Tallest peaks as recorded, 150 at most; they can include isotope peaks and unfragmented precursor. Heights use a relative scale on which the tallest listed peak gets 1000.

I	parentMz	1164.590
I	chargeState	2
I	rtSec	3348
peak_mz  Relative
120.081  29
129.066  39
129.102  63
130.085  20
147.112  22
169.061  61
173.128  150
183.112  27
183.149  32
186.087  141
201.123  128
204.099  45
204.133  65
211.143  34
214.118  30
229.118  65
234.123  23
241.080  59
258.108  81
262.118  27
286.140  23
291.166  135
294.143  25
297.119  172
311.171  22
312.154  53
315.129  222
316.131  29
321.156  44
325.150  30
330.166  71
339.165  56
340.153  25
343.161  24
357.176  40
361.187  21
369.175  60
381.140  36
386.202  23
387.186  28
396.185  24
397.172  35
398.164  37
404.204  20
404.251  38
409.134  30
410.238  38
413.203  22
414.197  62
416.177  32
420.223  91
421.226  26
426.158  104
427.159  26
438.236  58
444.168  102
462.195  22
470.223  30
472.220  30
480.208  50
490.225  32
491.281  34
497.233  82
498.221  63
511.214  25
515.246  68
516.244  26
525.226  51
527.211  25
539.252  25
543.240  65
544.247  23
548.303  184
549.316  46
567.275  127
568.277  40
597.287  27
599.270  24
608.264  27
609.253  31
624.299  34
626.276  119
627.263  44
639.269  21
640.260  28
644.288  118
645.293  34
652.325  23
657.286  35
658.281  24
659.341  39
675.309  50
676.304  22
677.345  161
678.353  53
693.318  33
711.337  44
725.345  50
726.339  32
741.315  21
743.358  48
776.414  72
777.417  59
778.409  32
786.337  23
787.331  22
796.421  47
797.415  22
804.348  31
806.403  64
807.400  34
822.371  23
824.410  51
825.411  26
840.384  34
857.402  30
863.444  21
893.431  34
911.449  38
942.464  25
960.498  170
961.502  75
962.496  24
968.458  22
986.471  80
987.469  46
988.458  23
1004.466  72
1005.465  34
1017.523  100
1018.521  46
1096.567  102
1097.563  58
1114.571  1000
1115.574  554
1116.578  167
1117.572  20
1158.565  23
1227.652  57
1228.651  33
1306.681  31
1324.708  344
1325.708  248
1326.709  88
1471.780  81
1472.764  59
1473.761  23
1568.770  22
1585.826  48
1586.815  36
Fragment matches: {"1114.571": "y12+", "1115.574": "y12+ 13C", "1324.708": "y14+", "1325.708": "y14+ 13C", "315.129": "int. EGQ", "548.303": "y6+", "297.119": "int. EGQ-H2O", "960.498": "y10+", "1116.578": "y12+ 13C2", "677.345": "y7+", "173.128": "a2+", "186.087": "int. GQ", "291.166": "y3+", "201.123": "b2+", "567.275": "int. PGPSVE", "626.276": "b6-H2O+", "644.288": "b6+", "1096.567": "y12-H2O+", "1017.523": "y11+", "1326.709": "y14+ 13C2", "497.233": "b5-H2O+", "1471.780": "y15+", "258.108": "int. QE", "961.502": "y10+ 13C", "776.414": "y8+", "1004.466": "b9+", "330.166": "b3+", "515.246": "b5+", "204.133": "y2+", "229.118": "int. VE", "129.102": "y1-H2O+", "498.221": "b5-NH3+", "414.197": "int. VEGQ", "369.175": "b4-H2O+", "777.417": "y8+ 13C", "1097.563": "y12-H2O+ 13C", "438.236": "int. PGPSV", "1227.652": "y13+", "339.165": "int. PGPS", "678.353": "y7+ 13C", "312.154": "b3-H2O+", "725.345": "b7-H2O+", "1585.826": "y16+", "743.358": "b7+", "1018.521": "y11+ 13C", "627.263": "b6-NH3+", "357.176": "int. QEV", "568.277": "int. PGPSVE 13C", "659.341": "y7-H2O+", "404.251": "y4+", "1005.465": "b9+ 13C", "645.293": "b6+ 13C", "491.281": "y5+", "211.143": "int. PL", "1228.651": "y13+ 13C", "183.149": "int. PL-CO", "490.225": "int. EVNF", "325.150": "int. EVN-H2O", "857.402": "b8+", "470.223": "int. PSVEG", "214.118": "int. VN", "316.131": "int. EGQ 13C", "120.081": "immonium F", "387.186": "b4+", "262.118": "int. NF", "183.112": "b2-H2O+", "516.244": "b5+ 13C", "343.161": "int. EVN", "234.123": "int. NF-CO", "286.140": "int. VEG", "413.203": "int. PSVE", "147.112": "y1+", "361.187": "int. VNF", "863.444": "y9+", "1117.572": "y12+ 13C3", "130.085": "y1-NH3+"}
Proposed peptide: TVEGQEVNFPLPGPSVEGSLSGK
Chance of being right: 99%
Alternative assignments: none close
Theoretical neutral mass: 2327.1645 Da; Residues whose order the peaks leave open: T1-V2

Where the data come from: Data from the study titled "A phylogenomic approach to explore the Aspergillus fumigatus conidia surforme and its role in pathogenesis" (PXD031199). The sample: material: conidial surface peptides (trypsin shaving); medium: potato dextrose agar. Proteins were digested with trypsin. Analysis was carried out on Q Exactive HF.